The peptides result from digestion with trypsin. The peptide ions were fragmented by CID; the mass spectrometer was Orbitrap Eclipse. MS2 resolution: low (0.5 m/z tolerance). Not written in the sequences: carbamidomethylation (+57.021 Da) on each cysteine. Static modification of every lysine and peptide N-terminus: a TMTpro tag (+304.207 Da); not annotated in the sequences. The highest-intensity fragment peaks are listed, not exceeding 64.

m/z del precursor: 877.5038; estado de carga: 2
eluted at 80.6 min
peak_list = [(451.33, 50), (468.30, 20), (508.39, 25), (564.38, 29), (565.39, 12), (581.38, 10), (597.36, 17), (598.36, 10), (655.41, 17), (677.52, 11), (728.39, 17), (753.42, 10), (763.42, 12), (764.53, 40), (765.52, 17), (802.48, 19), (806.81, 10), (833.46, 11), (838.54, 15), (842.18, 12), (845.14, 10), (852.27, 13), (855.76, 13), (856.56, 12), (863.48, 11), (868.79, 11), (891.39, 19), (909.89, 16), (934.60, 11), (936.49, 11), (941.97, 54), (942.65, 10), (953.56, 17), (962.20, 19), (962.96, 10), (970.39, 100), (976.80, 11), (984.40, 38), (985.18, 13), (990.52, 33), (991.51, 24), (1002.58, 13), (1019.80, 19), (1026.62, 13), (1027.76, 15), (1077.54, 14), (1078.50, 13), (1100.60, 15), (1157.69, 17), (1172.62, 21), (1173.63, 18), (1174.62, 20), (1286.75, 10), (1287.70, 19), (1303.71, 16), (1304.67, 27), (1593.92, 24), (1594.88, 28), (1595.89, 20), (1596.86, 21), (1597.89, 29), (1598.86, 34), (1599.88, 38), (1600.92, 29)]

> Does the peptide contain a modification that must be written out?
No modifications to list.

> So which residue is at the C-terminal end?
Lysine [K].

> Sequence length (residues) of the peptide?
9 residues in total.

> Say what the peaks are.
451.33 → y1
468.30 → b1
564.38 → y2
565.39 → y2 iso1
597.36 → b2
677.52 → y3
728.39 → b3
764.53 → y4
765.52 → y4 iso1
863.48 → y5 or a4
868.79 → parent-H2O²⁺
891.39 → b4
990.52 → b5
991.51 → b5 iso1
1026.62 → y6
1077.54 → b6
1157.69 → y7
1172.62 → b7-H2O
1173.63 → b7-H2O iso1
1286.75 → y8
1303.71 → b8

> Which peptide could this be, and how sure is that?
YEMYVSILK
Confidence: 99%

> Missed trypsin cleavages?
No, none.